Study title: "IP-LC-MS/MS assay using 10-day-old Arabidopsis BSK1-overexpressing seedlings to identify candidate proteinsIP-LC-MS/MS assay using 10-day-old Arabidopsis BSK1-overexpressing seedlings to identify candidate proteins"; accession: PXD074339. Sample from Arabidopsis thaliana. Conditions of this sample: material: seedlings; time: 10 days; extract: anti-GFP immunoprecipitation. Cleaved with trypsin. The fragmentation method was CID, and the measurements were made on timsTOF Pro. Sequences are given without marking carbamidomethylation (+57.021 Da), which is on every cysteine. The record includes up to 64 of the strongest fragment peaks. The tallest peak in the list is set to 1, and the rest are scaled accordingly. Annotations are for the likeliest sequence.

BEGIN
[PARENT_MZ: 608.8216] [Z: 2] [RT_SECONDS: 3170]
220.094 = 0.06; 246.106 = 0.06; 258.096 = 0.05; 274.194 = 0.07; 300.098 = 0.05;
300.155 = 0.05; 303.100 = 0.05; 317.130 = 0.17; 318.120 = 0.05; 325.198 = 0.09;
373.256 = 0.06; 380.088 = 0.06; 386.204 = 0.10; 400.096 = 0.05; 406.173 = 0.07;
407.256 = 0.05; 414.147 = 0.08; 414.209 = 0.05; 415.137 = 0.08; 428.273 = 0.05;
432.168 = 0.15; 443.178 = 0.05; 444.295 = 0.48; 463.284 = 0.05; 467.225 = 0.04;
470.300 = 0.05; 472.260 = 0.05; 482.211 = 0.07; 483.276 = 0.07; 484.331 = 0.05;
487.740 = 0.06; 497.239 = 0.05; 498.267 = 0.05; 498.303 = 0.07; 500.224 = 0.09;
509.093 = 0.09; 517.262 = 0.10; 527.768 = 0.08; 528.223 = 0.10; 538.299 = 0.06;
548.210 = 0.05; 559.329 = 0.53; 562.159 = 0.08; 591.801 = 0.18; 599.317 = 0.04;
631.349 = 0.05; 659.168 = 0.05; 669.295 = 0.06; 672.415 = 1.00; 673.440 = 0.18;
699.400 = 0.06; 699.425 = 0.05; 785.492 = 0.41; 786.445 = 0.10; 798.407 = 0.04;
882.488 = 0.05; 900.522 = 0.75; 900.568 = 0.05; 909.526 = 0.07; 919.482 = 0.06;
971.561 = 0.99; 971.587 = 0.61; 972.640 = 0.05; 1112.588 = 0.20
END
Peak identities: 274.19 is y2 +VR | 373.26 is y3 +V | 444.30 is y4 +A | 559.33 is y5 +D | 672.42 is y6 +L | 785.49 is y7 +L | 900.52 is y8 +D | 971.56 is y9 +A | 317.13 is b3 +NMA | 300.10 is b3-NH3 | 414.15 is b4-H2O | 415.14 is b4-NH3 | 528.22 is b5-NH3 | 300.16 is int(ADL)
Top candidate: NMADLLDAVVR - 99%
Precursor error: +0.4 ppm
Matched intensity: 54%
Bond coverage: 8 of 10
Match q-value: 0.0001
Observed mass: 1215.629 Da
Stretches of unproven order: N1-M2, V10-R11